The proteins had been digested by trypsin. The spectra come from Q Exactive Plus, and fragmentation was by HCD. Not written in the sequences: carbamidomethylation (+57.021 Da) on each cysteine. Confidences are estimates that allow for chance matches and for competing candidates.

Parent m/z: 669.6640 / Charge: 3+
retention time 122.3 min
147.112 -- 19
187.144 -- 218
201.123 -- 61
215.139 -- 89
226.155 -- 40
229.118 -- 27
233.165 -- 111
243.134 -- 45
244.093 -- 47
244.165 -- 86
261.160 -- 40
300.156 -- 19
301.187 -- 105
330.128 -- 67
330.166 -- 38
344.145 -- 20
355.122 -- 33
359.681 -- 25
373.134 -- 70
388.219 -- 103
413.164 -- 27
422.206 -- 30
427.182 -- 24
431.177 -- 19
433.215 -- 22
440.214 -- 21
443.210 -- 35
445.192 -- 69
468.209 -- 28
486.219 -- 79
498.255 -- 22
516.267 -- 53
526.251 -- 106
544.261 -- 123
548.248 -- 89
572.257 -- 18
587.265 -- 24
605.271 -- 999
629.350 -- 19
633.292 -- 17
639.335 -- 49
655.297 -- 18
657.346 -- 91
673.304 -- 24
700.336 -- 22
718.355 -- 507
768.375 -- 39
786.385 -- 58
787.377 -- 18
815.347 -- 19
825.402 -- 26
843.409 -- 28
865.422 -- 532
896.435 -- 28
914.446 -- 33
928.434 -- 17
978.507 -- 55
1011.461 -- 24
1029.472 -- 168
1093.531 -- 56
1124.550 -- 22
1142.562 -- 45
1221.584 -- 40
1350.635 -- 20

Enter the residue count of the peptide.
19 residues long.

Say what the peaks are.
y1 at 147.11; y2 at 244.17; y3 at 301.19; y4 at 388.22; y5 at 548.25; y6 at 605.27; y7 at 718.36; y7++ at 359.68; y8 at 865.42; y8++ at 433.22; y9 at 978.51; y10 at 1093.53; y12 at 1221.58; y13 at 1350.64; b2 at 215.14; b3 at 330.17; b4 at 445.19; b5 at 544.26; b6 at 657.35; b7 at 786.39; b8 at 843.41; b9 at 914.45; b10 at 1029.47; b11 at 1142.56; y2-H2O at 226.16; y6-H2O at 587.27; b4-H2O at 427.18; b5-H2O at 526.25; b6-H2O at 639.34; b7-H2O at 768.38; b8-H2O at 825.40; b9-H2O at 896.44; b10-H2O at 1011.46; b11-H2O at 1124.55; a2 at 187.14; a5 at 516.27; a6 at 629.35; int. LD-CO at 201.12; int. LD at 229.12; int. IF-CO at 233.17; int. IE at 243.13; int. GAD at 244.09; int. IF at 261.16; int. IEG at 300.16; int. DDV at 330.13; int. LDD at 344.15; int. EGAD at 373.13; int. LDDV at 443.21

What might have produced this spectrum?
TLDDVIEGADIFLGCSGPK
Match confidence: 0.99
Other possibilities: none close

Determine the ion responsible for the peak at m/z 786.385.
At m/z 786.385: b7, corresponding to the first 7 residues (TLDDVIE), charge 1+.